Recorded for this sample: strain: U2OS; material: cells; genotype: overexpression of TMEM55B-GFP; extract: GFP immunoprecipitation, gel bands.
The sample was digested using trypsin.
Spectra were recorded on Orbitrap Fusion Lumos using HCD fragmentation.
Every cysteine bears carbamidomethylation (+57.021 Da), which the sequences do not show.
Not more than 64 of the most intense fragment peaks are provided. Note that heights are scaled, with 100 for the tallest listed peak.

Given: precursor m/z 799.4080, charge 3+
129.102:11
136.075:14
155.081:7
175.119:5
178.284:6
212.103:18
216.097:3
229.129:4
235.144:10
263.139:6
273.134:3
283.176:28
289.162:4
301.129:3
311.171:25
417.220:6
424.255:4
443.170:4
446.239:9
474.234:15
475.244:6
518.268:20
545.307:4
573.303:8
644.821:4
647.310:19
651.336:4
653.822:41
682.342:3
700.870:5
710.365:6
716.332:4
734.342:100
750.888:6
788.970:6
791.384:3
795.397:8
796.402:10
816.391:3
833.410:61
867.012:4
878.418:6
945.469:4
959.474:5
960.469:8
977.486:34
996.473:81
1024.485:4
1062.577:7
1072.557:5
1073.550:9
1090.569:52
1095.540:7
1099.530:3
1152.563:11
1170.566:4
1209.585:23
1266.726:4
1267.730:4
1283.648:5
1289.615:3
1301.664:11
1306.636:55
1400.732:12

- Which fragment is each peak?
  y1 +R	175.119
y2 +N	289.162
y3 +Q	417.220
y4 +T	518.268
y5 +E	647.310
y6 +S	734.342
y7 +V	833.410
y8 +Y	996.473
y9 +V	1095.540
y10 +G	1152.563
y11 +G	1209.585
y12 +P	1306.636
y12^2	653.822
y13^2 +L	710.365
b6	791.384
b7 +S	878.418
b8 +V	977.486
b9 +L	1090.569
b12 +PGG	1301.664
b12^2	651.336
b13 +V	1400.732
b13^2	700.870
y6-H2O	716.332
y7-NH3	816.391
y12-NH3	1289.615
y12-H2O^2	644.821
y14-H2O^2	750.888
b8-H2O	959.474
b9-H2O	1072.557
b9-NH3	1073.550
b12-H2O	1283.648
a9	1062.577
internal-PG	155.081
internal-PGG	212.103
internal-VY-CO	235.144
internal-VY	263.139
internal-PGGV	311.171
internal-PGGVY	474.234
internal-PGGVYV	573.303
imm. Y	136.075

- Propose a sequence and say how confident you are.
  LKFQNCSVLPGGVYVSETQNR
Confidence: firm, 98%